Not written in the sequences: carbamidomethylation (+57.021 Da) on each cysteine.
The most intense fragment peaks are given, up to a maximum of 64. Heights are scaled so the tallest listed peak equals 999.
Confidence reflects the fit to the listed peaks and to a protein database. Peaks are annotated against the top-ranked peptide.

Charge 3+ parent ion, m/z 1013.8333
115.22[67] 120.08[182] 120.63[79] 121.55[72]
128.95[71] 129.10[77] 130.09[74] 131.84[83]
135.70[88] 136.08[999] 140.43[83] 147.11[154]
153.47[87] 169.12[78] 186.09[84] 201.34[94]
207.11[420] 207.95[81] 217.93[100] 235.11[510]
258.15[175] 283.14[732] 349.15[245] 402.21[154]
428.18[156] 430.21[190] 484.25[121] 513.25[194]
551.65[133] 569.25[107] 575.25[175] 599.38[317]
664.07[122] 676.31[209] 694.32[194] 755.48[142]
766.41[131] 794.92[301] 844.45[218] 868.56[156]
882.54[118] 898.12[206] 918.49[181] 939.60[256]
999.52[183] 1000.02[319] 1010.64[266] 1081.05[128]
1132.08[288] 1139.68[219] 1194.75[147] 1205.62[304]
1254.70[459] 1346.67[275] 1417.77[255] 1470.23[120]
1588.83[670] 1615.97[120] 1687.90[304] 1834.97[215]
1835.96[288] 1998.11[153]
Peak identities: 136.08 is Imm-Y; 283.14 is int. ANP; 1588.83 is y14; 235.11 is b2; 1254.70 is y11; 207.11 is a2; 1000.02 is y17++ iso1; 599.38 is y5; 1687.90 is y15; 794.92 is y14++; 1835.96 is y16 iso1; 1010.64 is y9; 939.60 is y8; 1417.77 is y12; 349.15 is b3; 1139.68 is y10; 844.45 is y15++; 1834.97 is y16; 694.32 is int. PGQFTY; 430.21 is int. PGQF; 999.52 is y17++; 120.08 is Imm-F; 258.15 is y2-H2O; 575.25 is int. FTYY; 428.18 is int. TYY; 868.56 is y7; 147.11 is y1; 755.48 is y6; 766.41 is y13++; 1081.05 is y18++; 186.09 is int. AN; 129.10 is y1-H2O; 130.09 is y1-NH3
Leading candidate: YANPGQFTYYFVGNYDEAALRPLIEK (99%)
Modified residues: none | Formula: C143H203N33O41 | Calculated monoisotopic mass: 3038.4814 Da | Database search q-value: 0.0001 | Neutral mass: 3038.478 Da | Residues whose order the peaks leave open: Y1-A2, P4-T8, P22-E25

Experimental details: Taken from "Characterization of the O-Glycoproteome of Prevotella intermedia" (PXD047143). The sample material stems from Prevotella intermedia ATCC 25611 = DSM 20706. The sample: strain: ATCC 25611. Digestion: trypsin. Analysis was carried out on Orbitrap Fusion Lumos.